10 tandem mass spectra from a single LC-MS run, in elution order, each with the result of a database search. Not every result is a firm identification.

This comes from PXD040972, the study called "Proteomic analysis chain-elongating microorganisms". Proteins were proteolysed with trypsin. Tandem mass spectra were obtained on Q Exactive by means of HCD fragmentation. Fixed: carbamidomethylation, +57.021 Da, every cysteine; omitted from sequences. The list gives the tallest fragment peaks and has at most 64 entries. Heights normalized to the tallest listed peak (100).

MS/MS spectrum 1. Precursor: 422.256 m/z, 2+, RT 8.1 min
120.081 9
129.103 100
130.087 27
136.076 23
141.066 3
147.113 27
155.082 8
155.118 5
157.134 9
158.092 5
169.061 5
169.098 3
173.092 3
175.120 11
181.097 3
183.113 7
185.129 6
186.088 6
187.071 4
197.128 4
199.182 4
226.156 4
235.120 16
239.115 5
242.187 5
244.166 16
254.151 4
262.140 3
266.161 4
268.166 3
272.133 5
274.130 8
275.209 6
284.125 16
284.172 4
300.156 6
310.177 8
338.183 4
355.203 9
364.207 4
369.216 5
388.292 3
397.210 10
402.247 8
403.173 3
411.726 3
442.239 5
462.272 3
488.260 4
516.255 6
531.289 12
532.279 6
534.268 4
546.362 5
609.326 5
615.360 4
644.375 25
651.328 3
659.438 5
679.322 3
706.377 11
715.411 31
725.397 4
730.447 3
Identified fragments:
- 175.120: y(1)
- 402.247: y(3)
- 531.289: y(4)
- 644.375: y(5)
- 715.411: y(6)
- 158.092: y(1)-NH3
- 272.133: y(2)-NH3
- 183.113: b(2)-NH3
Candidate sequences:
1. KALELNR [fairly confident]
Modified residues: none
Calculated mass: 842.4974 Da
Precursor neutral mass: 842.497 Da

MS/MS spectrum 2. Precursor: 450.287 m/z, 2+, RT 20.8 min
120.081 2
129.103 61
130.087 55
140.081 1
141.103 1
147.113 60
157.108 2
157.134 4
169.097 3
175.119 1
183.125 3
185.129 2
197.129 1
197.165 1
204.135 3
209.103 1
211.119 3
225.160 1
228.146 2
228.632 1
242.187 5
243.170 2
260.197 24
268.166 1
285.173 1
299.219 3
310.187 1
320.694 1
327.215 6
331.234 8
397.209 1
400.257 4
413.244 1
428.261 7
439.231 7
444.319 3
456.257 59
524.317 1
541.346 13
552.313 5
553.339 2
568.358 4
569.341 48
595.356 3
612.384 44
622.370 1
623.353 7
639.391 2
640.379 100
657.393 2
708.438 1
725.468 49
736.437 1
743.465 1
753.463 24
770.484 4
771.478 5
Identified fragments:
- 147.113: y(1)
- 260.197: y(2)
- 331.234: y(3)
- 444.319: y(4)
- 743.465: y(7)
- 228.146: b(2)
- 327.215: b(3)
- 456.257: b(4)
- 228.632: b(4)++
- 569.341: b(5)
- 285.173: b(5)++
- 640.379: b(6)
- 320.694: b(6)++
- 753.463: b(7)
- 129.103: y(1)-H2O
- 130.087: y(1)-NH3
- 242.187: y(2)-H2O
- 243.170: y(2)-NH3
- 211.119: b(2)-NH3
- 310.187: b(3)-NH3
- 439.231: b(4)-NH3
- 552.313: b(5)-NH3
- 622.370: b(6)-H2O
- 623.353: b(6)-NH3
- 736.437: b(7)-NH3
- 299.219: a(3)
- 428.261: a(4)
- 541.346: a(5)
- 612.384: a(6)
- 725.468: a(7)
- 157.134: internal IA-CO
- 185.129: internal IA
Candidate sequences:
1. RAVEIALK [confident]
Modified residues: none
Calculated mass: 898.5600 Da
Precursor neutral mass: 898.559 Da

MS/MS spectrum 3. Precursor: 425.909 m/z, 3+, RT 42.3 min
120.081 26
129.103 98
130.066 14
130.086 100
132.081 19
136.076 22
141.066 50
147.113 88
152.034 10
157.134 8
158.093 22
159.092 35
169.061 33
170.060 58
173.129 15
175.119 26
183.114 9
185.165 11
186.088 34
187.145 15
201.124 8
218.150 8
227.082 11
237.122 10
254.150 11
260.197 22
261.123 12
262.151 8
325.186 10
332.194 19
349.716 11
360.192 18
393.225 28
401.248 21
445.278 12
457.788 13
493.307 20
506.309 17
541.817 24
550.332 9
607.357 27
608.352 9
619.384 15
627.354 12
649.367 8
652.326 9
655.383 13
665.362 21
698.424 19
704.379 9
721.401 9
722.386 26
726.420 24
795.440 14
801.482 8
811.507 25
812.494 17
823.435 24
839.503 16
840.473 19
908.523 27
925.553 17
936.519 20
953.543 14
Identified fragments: none
Candidate sequences: unknown
Precursor neutral mass: 1274.705 Da

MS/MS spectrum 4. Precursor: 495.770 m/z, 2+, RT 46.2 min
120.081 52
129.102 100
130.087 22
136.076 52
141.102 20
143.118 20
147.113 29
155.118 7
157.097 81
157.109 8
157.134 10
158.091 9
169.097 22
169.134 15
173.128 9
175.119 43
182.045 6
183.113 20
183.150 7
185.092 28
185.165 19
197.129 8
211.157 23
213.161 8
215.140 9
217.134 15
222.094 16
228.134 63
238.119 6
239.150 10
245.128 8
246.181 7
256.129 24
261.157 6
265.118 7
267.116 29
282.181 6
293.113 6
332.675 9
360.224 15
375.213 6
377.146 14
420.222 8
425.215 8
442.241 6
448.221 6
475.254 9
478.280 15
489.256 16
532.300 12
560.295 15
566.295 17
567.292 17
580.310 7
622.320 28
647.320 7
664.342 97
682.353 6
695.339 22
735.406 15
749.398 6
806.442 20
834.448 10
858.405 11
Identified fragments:
- 147.113: y(1)
- 246.181: y(2)
- 360.224: y(3)
- 475.254: y(4)
- 622.320: y(5)
- 735.406: y(6)
- 806.442: y(7)
- 185.092: b(2)
- 256.129: b(3)
- 129.102: y(1)-H2O
- 130.087: y(1)-NH3
- 238.119: b(3)-H2O
- 157.097: a(2)
- 228.134: a(3)
- 282.181: internal PAI
- 377.146: internal FDN
- 120.081: imm F
Candidate sequences:
1. SPAIFDNVK [fairly confident]
Modified residues: none
Calculated mass: 989.5182 Da
Precursor neutral mass: 989.525 Da

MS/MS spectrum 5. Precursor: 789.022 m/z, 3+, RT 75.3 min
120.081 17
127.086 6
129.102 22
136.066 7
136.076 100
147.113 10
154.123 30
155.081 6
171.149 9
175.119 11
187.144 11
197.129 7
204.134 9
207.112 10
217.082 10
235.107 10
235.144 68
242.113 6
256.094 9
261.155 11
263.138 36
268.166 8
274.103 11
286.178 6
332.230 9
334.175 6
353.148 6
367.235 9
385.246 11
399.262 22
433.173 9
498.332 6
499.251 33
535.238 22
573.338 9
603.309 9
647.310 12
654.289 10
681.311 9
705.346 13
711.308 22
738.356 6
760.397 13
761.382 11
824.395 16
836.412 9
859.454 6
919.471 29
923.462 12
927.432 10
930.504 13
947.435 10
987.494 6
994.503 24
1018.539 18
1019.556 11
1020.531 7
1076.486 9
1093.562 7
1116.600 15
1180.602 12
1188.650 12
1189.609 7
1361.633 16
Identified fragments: none
Candidate sequences: not identified
Precursor neutral mass: 2364.044 Da

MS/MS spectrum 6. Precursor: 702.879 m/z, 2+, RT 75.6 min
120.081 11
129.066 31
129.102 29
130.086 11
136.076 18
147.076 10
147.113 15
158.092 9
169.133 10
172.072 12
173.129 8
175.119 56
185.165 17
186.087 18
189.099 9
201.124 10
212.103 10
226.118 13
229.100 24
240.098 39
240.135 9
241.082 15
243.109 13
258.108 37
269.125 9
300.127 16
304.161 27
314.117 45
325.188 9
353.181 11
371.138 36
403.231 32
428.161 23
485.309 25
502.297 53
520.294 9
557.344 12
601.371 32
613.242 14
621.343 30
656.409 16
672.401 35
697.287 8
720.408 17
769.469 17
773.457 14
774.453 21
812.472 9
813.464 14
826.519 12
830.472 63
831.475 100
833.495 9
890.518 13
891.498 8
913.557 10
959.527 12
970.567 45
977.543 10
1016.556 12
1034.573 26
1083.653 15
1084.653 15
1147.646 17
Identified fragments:
- 175.119: y(1)
- 520.294: y(4)
- 621.343: y(5)
- 720.408: y(6)
- 833.495: y(7)
- 890.518: y(8)
- 977.543: y(9)
- 1034.573: y(10)
- 1147.646: y(11)
- 258.108: b(2)
- 158.092: y(1)-NH3
- 557.344: y(5)-CH4SO
- 656.409: y(6)-CH4SO
- 826.519: y(8)-CH4SO
- 959.527: y(9)-H2O
- 970.567: y(10)-CH4SO
- 1016.556: y(10)-H2O
- 1083.653: y(11)-CH4SO
- 240.098: b(2)-H2O
- 241.082: b(2)-NH3
- 353.181: b(3)-H2O
- 1084.653: y(11)-CH4SO iso1
Candidate sequences:
1. EQIGSGLVTVM(ox)VR [confident]
Modified residues: oxidation on M11
Calculated mass: 1403.7443 Da
Precursor neutral mass: 1403.743 Da

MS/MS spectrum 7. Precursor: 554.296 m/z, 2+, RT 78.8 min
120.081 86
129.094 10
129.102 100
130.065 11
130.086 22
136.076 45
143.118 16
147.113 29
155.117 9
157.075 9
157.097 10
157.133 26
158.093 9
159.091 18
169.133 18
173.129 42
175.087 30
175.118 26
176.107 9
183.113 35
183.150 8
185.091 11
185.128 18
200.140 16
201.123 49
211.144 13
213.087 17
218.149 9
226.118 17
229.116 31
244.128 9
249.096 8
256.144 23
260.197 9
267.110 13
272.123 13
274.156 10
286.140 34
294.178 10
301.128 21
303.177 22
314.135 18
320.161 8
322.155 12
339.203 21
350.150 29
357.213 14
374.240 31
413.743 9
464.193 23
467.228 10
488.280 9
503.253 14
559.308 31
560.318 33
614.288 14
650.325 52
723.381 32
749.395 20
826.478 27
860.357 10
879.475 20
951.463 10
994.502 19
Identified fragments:
- 147.113: y(1)
- 260.197: y(2)
- 374.240: y(3)
- 560.318: y(4)
- 723.381: y(5)
- 879.475: y(7)
- 994.502: y(8)
- 229.116: b(2)
- 286.140: b(3)
- 129.102: y(1)-H2O
- 130.086: y(1)-NH3
- 357.213: y(3)-NH3
- 201.123: a(2)
- 272.123: internal DGV
- 320.161: internal GVY
- 464.193: internal YWN
- 136.076: imm Y
- 159.091: imm W
Candidate sequences:
1. IDGVYWNIK [confident]
Modified residues: none
Calculated mass: 1106.5760 Da
Precursor neutral mass: 1106.577 Da

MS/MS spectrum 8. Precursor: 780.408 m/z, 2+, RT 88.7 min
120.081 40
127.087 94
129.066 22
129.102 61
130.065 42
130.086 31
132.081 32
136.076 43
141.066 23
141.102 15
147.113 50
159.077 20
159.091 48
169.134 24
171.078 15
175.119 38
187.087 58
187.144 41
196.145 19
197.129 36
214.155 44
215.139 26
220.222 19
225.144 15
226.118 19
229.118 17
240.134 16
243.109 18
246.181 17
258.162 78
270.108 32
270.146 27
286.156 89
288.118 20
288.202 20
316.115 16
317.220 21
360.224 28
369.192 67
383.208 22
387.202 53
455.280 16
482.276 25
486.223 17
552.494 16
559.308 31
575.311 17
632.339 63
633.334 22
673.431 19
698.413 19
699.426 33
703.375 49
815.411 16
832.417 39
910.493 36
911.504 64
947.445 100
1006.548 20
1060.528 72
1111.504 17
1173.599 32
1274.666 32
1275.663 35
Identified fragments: none
Candidate sequences: not identified
Precursor neutral mass: 1558.801 Da

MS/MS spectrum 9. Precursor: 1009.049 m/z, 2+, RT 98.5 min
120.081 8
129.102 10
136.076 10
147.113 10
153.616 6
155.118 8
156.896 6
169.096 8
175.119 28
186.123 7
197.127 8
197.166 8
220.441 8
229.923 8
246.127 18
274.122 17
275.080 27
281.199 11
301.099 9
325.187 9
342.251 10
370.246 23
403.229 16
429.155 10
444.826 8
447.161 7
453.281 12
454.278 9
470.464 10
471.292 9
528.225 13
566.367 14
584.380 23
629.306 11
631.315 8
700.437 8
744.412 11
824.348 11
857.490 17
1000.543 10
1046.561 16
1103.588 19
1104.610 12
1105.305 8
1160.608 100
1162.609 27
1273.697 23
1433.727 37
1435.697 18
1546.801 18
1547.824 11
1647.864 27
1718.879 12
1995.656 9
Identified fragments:
- 175.119: y(1)
- 403.229: y(3)
- 700.437: y(6)
- 1046.561: y(10)
- 1103.588: y(11)
- 1160.608: y(12)
- 1273.697: y(13)
- 1433.727: y(14)
- 1546.801: y(15)
- 1647.864: y(16)
- 1718.879: y(17)
- 186.123: b(2)
- 370.246: b(4)
- 471.292: b(5)
- 584.380: b(6)
- 744.412: b(7)
- 857.490: b(8)
- 169.096: b(2)-NH3
- 281.199: b(3)-H2O
- 453.281: b(5)-H2O
- 566.367: b(6)-H2O
- 342.251: a(4)
- 1000.543: precursor-NH3++
- 246.127: internal LC-CO
- 274.122: internal LC
Candidate sequences:
1. KGLATLCIGGGMGTALIVER [confident]
Modified residues: only the fixed ones
Calculated mass: 2016.0860 Da
Precursor neutral mass: 2016.083 Da

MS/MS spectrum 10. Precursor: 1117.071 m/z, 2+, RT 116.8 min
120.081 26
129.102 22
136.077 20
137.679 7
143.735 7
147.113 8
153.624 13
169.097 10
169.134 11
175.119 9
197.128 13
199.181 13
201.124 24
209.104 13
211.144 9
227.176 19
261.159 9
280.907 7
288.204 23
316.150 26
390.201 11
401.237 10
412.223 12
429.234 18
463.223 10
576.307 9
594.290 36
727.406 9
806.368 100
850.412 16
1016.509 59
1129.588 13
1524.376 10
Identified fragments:
- 147.113: y(1)
- 390.201: y(3)
- 594.290: y(5)
- 806.368: y(7)
- 1016.509: y(9)
- 1129.588: y(10)
- 227.176: b(2)
- 429.234: b(4)
- 129.102: y(1)-H2O
- 199.181: a(2)
- 401.237: a(4)
- 201.124: internal LS
- 211.144: internal LP
- 261.159: internal IF
- 316.150: internal LSD
- 463.223: internal SDIF
- 120.081: imm F
Candidate sequences:
1. ILSDIFTGEQLPIPDGFNEK [fairly confident]
Modified residues: none
Calculated mass: 2232.1314 Da
Precursor neutral mass: 2232.127 Da